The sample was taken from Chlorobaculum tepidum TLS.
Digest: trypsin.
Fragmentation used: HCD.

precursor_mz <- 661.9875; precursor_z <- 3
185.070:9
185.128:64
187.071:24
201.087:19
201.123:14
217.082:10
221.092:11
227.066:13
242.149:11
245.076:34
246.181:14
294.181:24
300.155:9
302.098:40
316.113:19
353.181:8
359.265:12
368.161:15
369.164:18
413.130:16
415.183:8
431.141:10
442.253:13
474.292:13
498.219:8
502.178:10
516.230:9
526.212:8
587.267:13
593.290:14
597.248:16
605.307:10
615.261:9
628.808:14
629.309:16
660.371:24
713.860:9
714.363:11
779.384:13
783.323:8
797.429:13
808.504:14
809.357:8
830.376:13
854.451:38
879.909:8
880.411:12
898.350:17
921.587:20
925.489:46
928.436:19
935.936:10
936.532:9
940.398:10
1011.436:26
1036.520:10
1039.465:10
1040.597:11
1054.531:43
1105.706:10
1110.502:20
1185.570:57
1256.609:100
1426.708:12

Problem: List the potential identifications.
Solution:
1. IAEDEGIAMEAGHWDLVK: 99%

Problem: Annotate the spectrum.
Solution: 185.128 b2 | 187.071 int EG | 201.087 int AE | 217.082 int ED-CO | 227.066 int ED-H2O | 242.149 int GIA | 245.076 int ED | 246.181 y2 | 300.155 int EGI | 302.098 int DEG | 316.113 int AED | 359.265 y3 | 415.183 int DEGI | 431.141 int EDEG | 474.292 y4 | 587.267 a6 | 593.290 y10++ | 597.248 b6-H2O | 615.261 b6 | 628.808 y11++ | 629.309 y11++ 13C | 660.371 y5 | 713.860 y13++ | 714.363 y13++ 13C | 797.429 y6 | 854.451 y7 | 925.489 y8 | 935.936 y17++ | 1036.520 y9-H2O | 1054.531 y9 | 1185.570 y10 | 1256.609 y11 | 1426.708 y13